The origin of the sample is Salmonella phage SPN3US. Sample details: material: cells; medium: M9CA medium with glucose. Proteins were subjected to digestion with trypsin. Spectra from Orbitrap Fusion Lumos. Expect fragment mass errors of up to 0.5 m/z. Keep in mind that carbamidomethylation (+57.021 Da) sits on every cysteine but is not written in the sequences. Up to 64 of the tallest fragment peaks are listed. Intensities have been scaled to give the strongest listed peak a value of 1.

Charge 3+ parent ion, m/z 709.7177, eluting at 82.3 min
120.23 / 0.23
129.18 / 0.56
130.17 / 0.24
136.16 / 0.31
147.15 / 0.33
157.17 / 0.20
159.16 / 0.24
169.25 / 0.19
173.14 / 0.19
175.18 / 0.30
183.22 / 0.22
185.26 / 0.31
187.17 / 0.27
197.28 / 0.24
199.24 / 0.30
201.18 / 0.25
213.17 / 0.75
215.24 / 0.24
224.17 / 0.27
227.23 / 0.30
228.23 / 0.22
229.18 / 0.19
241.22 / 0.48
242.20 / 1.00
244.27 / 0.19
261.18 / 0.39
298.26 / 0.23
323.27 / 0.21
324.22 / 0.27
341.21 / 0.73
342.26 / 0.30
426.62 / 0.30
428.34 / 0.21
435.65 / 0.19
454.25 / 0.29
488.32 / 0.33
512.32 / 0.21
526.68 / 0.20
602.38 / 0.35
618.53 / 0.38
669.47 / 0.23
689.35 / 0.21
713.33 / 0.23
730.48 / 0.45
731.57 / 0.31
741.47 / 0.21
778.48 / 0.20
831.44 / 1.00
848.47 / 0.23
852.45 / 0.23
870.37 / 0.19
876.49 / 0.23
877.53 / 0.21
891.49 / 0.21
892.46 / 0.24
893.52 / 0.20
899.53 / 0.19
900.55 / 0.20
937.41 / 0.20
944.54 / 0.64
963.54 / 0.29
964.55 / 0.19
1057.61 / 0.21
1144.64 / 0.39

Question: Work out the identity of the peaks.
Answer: 129.18 is y1-H2O+, 147.15 is y1+, 224.17 is b2-H2O+, 242.20 is b2+, 261.18 is y2+, 323.27 is b3-H2O+, 324.22 is b3-NH3+, 341.21 is b3+, 454.25 is b4+, 488.32 is y4+, 602.38 is y5+, 669.47 is b6+, 730.48 is y6+, 831.44 is y7+, 852.45 is b8-H2O+, 870.37 is b8+, 944.54 is y8+, 1057.61 is y9+, 1144.64 is y10+

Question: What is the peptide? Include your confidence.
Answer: [+42.0106]-AQVINTNSLSLLTQNNLNK
Conf.: 0.99
Alternative assignments: none found

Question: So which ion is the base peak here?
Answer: The ion observed at m/z 831.44 is y7+. It represents the last 7 residues (TQNNLNK), charge 1+.

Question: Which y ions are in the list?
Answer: y1, y2, y4, y5, y6, y7, y8, y9 and y10.

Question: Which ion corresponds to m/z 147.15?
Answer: At m/z 147.15 the ion is y1+, which denotes the last residue (K), charge 1+.